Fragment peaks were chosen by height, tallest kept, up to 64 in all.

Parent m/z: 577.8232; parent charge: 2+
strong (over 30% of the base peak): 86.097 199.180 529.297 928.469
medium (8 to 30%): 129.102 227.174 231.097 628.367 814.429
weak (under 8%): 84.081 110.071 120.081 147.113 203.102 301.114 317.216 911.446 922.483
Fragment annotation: 147.113 (y1); 317.216 (y3); 529.297 (y5); 628.367 (y6); 814.429 (y8); 928.469 (y9); 227.174 (b2); 129.102 (y1-H2O); 911.446 (y9-NH3); 199.180 (a2); 301.114 (int. NGE); 84.081 (Imm-K-NH3); 86.097 (Imm-L/I)
Top candidate: IINGEVPDGLK, firm
PTMs: none | Formula: C51H87N13O17 | Calculated mass: 1153.6343 Da | Explained intensity: 94% | Bonds covered: 6 of 10 | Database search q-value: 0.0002 | Observed mass: 1153.632 Da | Stretches of unproven order: G4-E5, P7-D8, G9-L10

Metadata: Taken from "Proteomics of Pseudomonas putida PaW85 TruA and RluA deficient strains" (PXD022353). Sampled organism(s): Pseudomonas putida KT2440. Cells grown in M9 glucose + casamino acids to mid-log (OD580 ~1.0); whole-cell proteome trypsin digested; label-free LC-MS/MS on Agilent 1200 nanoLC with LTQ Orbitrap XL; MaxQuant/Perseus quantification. Recorded for this sample: strain: PaW85 (KT2440 isogenic); material: whole cells; genotype: truA deletion; medium: M9 glucose + casamino acids; time: mid-log phase. Protease: trypsin. Instrument of acquisition: LTQ Orbitrap XL.